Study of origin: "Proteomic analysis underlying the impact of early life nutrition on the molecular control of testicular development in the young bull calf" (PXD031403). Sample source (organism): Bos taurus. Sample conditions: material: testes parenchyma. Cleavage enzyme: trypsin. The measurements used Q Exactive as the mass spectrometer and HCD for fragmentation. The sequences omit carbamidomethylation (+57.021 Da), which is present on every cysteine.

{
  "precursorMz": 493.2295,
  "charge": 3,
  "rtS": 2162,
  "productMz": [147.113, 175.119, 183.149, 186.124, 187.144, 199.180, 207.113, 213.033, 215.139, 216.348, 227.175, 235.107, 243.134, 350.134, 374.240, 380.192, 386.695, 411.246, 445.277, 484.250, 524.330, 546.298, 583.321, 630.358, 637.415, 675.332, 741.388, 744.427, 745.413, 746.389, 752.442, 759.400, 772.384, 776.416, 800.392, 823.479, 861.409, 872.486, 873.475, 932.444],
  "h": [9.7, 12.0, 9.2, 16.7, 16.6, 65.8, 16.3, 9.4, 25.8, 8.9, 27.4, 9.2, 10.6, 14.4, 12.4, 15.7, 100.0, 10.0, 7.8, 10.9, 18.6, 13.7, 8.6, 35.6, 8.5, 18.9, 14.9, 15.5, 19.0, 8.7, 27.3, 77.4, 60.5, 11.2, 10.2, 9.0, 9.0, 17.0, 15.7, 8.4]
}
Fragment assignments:
y1 +K 147.113
y4 +EHA 484.250
y5 +V 583.321
y6 +Y 746.389
y7 +D 861.409
y8 +A 932.444
a2 186.124
Candidates, best first:
1. NVM(ox)NAADYVEHAK - 90%
Modified residues: oxidation on M3
Calculated monoisotopic mass: 1476.6667 Da
Intensity explained: 9%
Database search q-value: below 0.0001
Protein's organism: Bos taurus
Neutral mass: 1476.667 Da
Likely interfering peptide: LLEGQAGLGK [z=2] - b2 227.175, y4 374.240, y5 445.277, y7 630.358, y8 759.400, y9 872.486